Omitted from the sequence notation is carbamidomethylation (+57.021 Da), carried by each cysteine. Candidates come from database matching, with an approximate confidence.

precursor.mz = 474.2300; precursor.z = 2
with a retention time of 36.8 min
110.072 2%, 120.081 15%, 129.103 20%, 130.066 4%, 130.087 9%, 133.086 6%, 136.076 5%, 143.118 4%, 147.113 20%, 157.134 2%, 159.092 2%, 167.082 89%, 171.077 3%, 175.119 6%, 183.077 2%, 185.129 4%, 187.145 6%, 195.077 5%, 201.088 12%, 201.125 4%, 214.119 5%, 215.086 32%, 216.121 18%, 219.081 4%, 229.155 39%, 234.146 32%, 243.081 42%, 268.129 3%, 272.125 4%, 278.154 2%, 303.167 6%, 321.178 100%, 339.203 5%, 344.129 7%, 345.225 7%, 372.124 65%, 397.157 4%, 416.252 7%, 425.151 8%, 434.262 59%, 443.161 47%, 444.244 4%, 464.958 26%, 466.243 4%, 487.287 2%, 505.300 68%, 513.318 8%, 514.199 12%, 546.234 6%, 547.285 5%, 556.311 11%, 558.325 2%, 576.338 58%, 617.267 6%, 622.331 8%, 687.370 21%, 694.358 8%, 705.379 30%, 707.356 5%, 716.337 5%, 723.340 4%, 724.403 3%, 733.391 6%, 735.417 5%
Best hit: [Gln->pyro-Glu]-QMEAALSSK (firm, 99%)
Calculated mass: 946.4430 Da | Mass error: +2.6 ppm | Matched intensity: 66% | Bonds covered: 7 of 8 | Source protein: Mitochondrial peptide methionine sulfoxide reductase (MSRA, Q9UJ68) | Location: 168-176 | Neutral mass: 946.445 Da | Order not fixed by the main ion series: Q1-M2
Fragment annotation: y1-H2O 129.103; y1-NH3 130.087; y1 147.113; AL-CO internal 157.134; EA-H2O internal 183.077; AL internal 185.129; EA internal 201.088; LS internal 201.125; a2 215.086; y2 234.146; b2 243.081; EAA internal 272.125; y3-H2O 303.167; y3 321.178; a3 344.129; b3 372.124; y4-H2O 416.252; b4-H2O 425.151; y4 434.262; b4 443.161; y5-H2O 487.287; y5 505.300; b5 514.199; y6-H2O 558.325; y6 576.338; y7-H2O 687.370; y7 705.379

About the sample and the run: Species of origin: Homo sapiens. The digesting enzyme was trypsin. Fragmentation was done with HCD.